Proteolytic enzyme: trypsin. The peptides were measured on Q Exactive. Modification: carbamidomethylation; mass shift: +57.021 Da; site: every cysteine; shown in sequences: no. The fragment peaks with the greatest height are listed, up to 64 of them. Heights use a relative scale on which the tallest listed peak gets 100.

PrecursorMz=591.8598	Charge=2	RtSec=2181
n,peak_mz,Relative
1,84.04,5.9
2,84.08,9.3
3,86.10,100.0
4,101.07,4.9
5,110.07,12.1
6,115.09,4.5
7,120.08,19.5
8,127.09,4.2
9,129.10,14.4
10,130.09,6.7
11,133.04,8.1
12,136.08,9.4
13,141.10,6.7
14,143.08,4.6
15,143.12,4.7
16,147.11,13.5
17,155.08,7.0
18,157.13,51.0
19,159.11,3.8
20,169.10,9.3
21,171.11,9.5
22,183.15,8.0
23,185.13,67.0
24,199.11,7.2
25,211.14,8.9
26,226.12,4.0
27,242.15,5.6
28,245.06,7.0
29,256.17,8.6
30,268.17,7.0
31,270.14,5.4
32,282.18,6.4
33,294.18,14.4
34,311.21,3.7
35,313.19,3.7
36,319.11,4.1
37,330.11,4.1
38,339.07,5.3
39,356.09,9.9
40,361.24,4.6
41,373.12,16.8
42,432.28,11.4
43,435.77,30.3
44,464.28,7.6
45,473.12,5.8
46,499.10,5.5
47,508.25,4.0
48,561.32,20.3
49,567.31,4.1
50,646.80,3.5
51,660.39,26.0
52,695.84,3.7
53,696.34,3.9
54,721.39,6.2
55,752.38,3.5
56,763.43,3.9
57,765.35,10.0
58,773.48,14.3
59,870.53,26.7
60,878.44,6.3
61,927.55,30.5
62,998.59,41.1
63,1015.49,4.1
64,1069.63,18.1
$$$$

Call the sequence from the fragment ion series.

A precursor at m/z 591.8598 with charge 2+ means a neutral mass of 1181.705 Da.

y ions in order from the C-terminus, measured from water plus a proton (19.018):
y1 147.11: +128.09 = K
y3 361.24: +214.13 = possibly L/I + T (order not shown)
y4 432.28: +71.04 = A
y5 561.32: +129.04 = E
y6 660.39: +99.07 = V
y7 773.48: +113.09 = L/I
y8 870.53: +97.05 = P
y9 927.55: +57.02 = G
y10 998.59: +71.04 = A
y11 1069.63: +71.04 = A
Final y -> MH+: 113.08 = L/I

b series, read from the N-terminus, starting from a proton (1.007):
b2 185.13: +184.12 = possibly A + L/I (order not shown)
b3 256.17: +71.04 = A
b4 313.19: +57.02 = G

The steps fix LAAGPLVEA<214.13>K, where a mass stands for residues that they leave open. Any L could be I.

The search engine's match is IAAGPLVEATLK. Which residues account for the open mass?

Gap 214.13 -> TL (214.132)
The peptide's calculated mass is 1181.702 Da.

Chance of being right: 0.99
Interpreted peaks:
84.04: immonium E-H2O
84.08: immonium K-NH3
86.10: immonium L/I
115.09: internal AA-CO
127.09: internal GP-CO
129.10: y1-H2O+
130.09: y1-NH3+
143.08: internal AA
147.11: y1+
155.08: internal GP
157.13: a2+
183.15: internal PL-CO
185.13: b2+
211.14: internal PL
226.12: internal AGP
256.17: b3+
268.17: internal GPL
313.19: b4+
361.24: y3+
432.28: y4+
435.77: y8++
464.28: y9++
561.32: y5+
660.39: y6+
773.48: y7+
870.53: y8+
927.55: y9+
998.59: y10+
1069.63: y11+